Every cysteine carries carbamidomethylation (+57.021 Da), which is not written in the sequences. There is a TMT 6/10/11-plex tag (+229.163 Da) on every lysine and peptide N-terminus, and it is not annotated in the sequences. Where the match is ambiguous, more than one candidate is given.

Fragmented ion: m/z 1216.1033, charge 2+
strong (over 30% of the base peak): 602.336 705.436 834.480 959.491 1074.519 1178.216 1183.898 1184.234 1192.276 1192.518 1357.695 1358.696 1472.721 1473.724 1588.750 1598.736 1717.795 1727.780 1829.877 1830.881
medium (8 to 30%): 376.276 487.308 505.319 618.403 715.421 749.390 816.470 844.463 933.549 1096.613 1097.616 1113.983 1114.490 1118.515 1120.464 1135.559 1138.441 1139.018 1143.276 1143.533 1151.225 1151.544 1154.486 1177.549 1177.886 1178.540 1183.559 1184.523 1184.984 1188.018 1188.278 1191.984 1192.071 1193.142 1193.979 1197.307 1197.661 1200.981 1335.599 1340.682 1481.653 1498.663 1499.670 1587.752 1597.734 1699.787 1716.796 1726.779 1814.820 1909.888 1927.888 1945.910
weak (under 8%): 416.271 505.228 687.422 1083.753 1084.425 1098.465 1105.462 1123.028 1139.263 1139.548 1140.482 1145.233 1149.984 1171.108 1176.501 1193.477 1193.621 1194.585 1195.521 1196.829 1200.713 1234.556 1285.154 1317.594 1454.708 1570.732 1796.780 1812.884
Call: VSADIEDDCTYVESLEK, high, 99%
Mods: only the fixed ones
Elemental formula: C98[13C]8H169N21[15N]2O39S
Precursor mass error: +1.8 ppm
Share of listed intensity explained: 46%
Backbone bonds with an ion: 15 of 16
Protein match: Inositol-3-phosphate synthase 1 (INO1, Q8I3Y8)
Residues: 424-440
Measured neutral mass: 2430.192 Da
Order taken from the database: V1-S2
Matched peaks: 376.276 y1; 416.271 b2; 487.308 b3; 505.319 y2; 602.336 b4; 618.403 y3; 687.422 y4-H2O; 705.436 y4; 715.421 b5; 816.470 y5-H2O; 834.480 y5; 844.463 b6; 933.549 y6; 959.491 b7; 1074.519 b8; 1096.613 y7; 1097.616 y7 iso1; 1197.661 y8; 1234.556 b9; 1317.594 b10-H2O; 1335.599 b10; 1357.695 y9; 1358.696 y9 iso1; 1454.708 y10-H2O; 1472.721 y10; 1473.724 y10 iso1; 1498.663 b11; 1570.732 y11-NH3; 1587.752 y11; 1597.734 b12; 1716.796 y12; 1726.779 b13; 1829.877 y13; 1927.888 y14-NH3

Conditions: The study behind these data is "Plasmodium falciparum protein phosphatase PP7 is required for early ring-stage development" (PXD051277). Sample from Plasmodium falciparum 3D7. Sample details: strain: 3D7 DiCre PP7-HA:loxP; material: schizonts (saponin-lysed parasite pellet); medium: RPMI 1640 with Albumax II in human erythrocytes; extract: SMOAC phosphopeptide enrichment, basic reversed-phase fractionation; tmt channels: vehicle (DMSO) vs rapamycin-induced PP7 disruption, 5 each; fraction: fraction 4. Enzyme: trypsin. Measured on Orbitrap Eclipse (CID).